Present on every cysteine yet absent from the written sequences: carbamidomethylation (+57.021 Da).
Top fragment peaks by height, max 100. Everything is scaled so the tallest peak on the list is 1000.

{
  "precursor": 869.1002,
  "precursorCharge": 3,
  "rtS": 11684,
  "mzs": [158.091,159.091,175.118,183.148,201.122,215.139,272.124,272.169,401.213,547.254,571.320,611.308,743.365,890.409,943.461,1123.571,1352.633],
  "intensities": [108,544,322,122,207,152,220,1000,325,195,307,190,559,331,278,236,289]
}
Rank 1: VTIEDAIAADQIFNTLM(+15.99)GDAVEPR, 0.90
Monoisotopic mass: 2604.2741 Da | Mass error: +1.8 ppm | Intensity explained: 55% | Bond coverage: 6 of 23 | From protein: DNA gyrase subunit B (gyrB, Q9I7C2) | Species: Pseudomonas aeruginosa | Order taken from the database: V1-T2, I3-M17, G18-D19, A20-V21
Annotation: y1 at 175.118 | y2 at 272.169 | y3 at 401.213 | y5 at 571.320 | y7 at 743.365 | b2 at 201.122 | y1-NH3 at 158.091 | int(TI) at 215.139

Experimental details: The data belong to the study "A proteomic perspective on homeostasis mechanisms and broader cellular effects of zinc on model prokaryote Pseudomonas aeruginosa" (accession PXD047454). The sample was obtained from Pseudomonas aeruginosa PAO1. Sample details: material: cells; medium: M9 minimal medium; time: 16 h (mid-log phase). Protease used: trypsin. For these measurements the instrument was Q Exactive.